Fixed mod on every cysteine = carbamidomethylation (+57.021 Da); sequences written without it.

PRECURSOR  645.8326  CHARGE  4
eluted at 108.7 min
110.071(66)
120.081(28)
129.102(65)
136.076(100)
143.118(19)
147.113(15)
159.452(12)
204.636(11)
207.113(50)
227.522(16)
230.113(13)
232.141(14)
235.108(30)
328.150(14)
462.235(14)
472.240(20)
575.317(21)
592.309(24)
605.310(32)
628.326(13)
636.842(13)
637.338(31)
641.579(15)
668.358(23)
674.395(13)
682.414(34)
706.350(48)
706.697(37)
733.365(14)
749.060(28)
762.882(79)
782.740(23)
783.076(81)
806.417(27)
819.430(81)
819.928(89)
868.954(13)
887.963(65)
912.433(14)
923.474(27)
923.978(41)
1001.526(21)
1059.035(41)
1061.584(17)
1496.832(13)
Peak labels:
605.31 y5+
733.37 y6+ +Q
706.35 y11++
762.88 y12++ +L
819.43 y13++ +L
887.96 y14++ +H
592.31 y14+++
923.47 y15++ +A
1001.53 y17++ +GV
1059.04 y18++ +D
749.06 y19+++ +K
782.74 y20+++ +T
235.11 b2+ +YA
806.42 b8+
472.24 b9++ +H
207.11 a2+
641.58 precursor-NH3++++
110.07 Imm-H
120.08 Imm-F
136.08 Imm-Y
819.93 y13++ M+1
923.98 y15++ M+1
Candidate peptides:
#1 YATKDGVAHLLNRFNFQNTNTR, confident, 99%
Mods: none | Monoisotopic mass: 2579.2993 Da | Precursor mass error: +0.8 ppm | From protein: Cytochrome b-c1 complex subunit 2, mitochondrial (QCR2, P07257) | Protein's organism: Saccharomyces cerevisiae

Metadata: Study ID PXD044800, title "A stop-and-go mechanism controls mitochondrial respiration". Sample organism: Saccharomyces cerevisiae. For digestion, trypsin was used. Note that the instrument was Orbitrap Exploris 480.